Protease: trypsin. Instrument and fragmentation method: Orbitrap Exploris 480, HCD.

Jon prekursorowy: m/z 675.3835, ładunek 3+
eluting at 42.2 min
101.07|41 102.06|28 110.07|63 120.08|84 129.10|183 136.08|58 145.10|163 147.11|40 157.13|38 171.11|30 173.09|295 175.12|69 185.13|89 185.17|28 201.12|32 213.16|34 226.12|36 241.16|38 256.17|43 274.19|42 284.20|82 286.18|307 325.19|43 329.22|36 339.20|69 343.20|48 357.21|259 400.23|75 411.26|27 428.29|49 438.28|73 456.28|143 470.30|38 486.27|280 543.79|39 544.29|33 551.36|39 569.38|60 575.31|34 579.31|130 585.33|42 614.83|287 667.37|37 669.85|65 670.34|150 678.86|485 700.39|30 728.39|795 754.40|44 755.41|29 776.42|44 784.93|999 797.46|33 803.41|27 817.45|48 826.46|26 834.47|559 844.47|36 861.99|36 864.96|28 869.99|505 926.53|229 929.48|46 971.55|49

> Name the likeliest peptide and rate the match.
TALAVLVQAADSISGARPGAR
Chance of being right: 99%

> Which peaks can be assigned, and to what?
101.07 → imm(Q)
145.10 → a2
157.13 → int(AL-28)
171.11 → int(AV)
173.09 → b2
175.12 → y1
185.13 → int(AL)
185.17 → int(VL-28)
201.12 → int(SI)
213.16 → int(VL)
226.12 → int(PGA)
256.17 → int(ALA)
284.20 → int(LAV)
286.18 → b3
329.22 → a4
339.20 → b4-18
357.21 → b4
400.23 → y4
428.29 → a5
438.28 → b5-18
456.28 → b5
486.27 → y10^2
543.79 → y11^2
551.36 → b6-18
579.31 → y12^2
614.83 → y13^2
667.37 → y7-17
669.85 → y14-18^2
670.34 → y14-17^2
678.86 → y14^2
728.39 → y15^2
754.40 → y8-17
776.42 → y16-17^2
784.93 → y16^2
834.47 → y17^2
869.99 → y18^2
926.53 → y19^2
971.55 → y10

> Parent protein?
Ribonuclease Y (rny, Q728D2, Nitratidesulfovibrio vulgaris), residues 413 to 433.

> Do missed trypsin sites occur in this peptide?
No missed sites.

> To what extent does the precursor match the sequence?
By calculation the m/z is 675.3798, which means an error of +5.5 ppm.